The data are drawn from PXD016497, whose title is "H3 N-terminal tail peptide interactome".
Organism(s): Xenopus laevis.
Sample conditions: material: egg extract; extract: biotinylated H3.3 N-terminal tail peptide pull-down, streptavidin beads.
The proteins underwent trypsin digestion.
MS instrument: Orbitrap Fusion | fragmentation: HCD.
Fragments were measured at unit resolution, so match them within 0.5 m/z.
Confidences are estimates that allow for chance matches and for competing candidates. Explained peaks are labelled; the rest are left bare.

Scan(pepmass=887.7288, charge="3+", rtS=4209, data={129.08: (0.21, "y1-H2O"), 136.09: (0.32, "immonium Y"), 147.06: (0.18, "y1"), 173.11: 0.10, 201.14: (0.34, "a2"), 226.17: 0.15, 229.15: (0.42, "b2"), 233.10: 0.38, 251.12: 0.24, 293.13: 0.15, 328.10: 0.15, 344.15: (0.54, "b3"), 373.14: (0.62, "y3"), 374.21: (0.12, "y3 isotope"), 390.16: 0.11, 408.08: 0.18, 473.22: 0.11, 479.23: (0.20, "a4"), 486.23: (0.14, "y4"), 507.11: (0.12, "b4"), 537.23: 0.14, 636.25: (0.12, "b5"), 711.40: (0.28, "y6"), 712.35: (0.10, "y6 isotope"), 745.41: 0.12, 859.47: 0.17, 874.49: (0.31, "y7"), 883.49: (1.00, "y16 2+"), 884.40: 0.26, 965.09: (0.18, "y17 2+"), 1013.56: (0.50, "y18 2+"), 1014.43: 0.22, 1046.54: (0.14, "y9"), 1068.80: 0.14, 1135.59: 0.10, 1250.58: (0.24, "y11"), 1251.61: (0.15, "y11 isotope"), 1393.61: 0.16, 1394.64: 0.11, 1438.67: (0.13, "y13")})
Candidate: VEDYEPYPDDGMGFGDYPKLPEK
Conf.: 99%
Elemental formula: C121H169N25O41S
Explained intensity: 68%
Bond coverage: 14 of 22
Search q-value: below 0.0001
Neutral mass: 2660.165 Da